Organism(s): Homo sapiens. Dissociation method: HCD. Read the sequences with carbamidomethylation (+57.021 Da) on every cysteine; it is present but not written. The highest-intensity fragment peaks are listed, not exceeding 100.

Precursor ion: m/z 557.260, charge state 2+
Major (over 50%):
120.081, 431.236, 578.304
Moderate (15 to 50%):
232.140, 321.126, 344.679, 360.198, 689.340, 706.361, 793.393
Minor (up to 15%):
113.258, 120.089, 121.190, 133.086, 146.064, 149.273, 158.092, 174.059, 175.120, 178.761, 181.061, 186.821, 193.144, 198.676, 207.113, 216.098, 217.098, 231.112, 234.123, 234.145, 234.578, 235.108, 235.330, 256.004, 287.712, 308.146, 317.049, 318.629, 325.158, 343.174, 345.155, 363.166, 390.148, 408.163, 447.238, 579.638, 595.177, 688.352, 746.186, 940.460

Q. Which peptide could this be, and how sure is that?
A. [+42.0106]-MFSQFAQGR
Posterior probability: 99%

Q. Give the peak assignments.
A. 175.120 -> y(1); 232.140 -> y(2); 360.198 -> y(3); 431.236 -> y(4); 578.304 -> y(5); 706.361 -> y(6); 793.393 -> y(7); 940.460 -> y(8); 174.059 -> b(1); 321.126 -> b(2); 408.163 -> b(3); 158.092 -> y(1)-NH3; 343.174 -> y(3)-NH3; 689.340 -> y(6)-NH3; 390.148 -> b(3)-H2O; 146.064 -> a(1); 207.113 -> internal FS-CO; 216.098 -> internal SQ; 217.098 -> internal FS-H2O; 235.108 -> internal FS; 345.155 -> internal FSQ-H2O; 363.166 -> internal FSQ; 120.081 -> imm F

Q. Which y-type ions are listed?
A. y1, y2, y3, y4, y5, y6, y7 and y8.

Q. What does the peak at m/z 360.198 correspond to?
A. Ion: y(3). m/z: 360.198. Corresponds to the last 3 residues (QGR), charge 1+.

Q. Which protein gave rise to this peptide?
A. Ubiquitin-associated domain-containing protein 2 (UBAC2, Q8NBM4), residues 255 to 263.